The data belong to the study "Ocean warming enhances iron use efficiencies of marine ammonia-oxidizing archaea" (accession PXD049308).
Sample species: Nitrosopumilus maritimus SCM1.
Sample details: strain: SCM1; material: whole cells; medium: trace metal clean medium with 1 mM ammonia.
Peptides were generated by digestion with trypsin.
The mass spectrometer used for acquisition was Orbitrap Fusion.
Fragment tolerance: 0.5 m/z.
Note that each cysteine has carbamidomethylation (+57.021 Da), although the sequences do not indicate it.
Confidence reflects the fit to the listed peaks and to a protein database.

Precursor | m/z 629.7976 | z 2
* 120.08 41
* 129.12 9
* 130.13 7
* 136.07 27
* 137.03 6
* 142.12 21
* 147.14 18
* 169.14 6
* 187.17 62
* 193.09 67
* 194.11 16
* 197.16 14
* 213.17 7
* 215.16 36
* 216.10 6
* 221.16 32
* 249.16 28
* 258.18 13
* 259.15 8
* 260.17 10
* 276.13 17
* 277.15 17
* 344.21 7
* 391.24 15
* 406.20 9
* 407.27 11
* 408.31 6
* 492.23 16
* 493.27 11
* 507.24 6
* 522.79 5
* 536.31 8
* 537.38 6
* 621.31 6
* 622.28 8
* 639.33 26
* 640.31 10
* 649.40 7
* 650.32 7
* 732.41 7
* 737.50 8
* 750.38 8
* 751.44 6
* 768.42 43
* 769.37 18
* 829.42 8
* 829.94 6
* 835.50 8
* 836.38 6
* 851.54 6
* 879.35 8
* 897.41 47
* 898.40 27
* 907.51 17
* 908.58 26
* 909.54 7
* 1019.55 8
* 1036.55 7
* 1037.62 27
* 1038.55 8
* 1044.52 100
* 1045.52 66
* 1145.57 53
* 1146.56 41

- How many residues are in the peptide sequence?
  Number of residues: 10.

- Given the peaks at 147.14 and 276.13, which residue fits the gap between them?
  The gap is 128.99, which matches glutamate (E), residue mass 129.04.

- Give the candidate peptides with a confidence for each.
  {"ITFEEFTDEK": "99%"}

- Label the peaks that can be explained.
  immonium F 120.08
y1-H2O 129.12
y1 147.14
a2 187.17
b2-H2O 197.16
b2 215.16
y2-H2O 258.18
y2 276.13
b3-H2O 344.21
y3 391.24
y4 492.23
y8(2+) 522.79
y5-NH3 622.28
y5 639.33
y5+i 640.31
y6-H2O 750.38
y6 768.42
y6+i 769.37
y7-H2O 879.35
y7 897.41
y7+i 898.40
y8 1044.52
y8+i 1045.52
y9 1145.57
y9+i 1146.56

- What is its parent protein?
  Uncharacterized protein (Nmar_0836, A9A5M1), residues 150 to 159.

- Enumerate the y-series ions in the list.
  y1, y2, y3, y4, y5, y6, y7, y8 and y9.

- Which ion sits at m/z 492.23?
  Identity of m/z 492.23: y4 - the last 4 residues (TDEK), charge 1+.

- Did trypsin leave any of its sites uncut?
  Zero missed sites.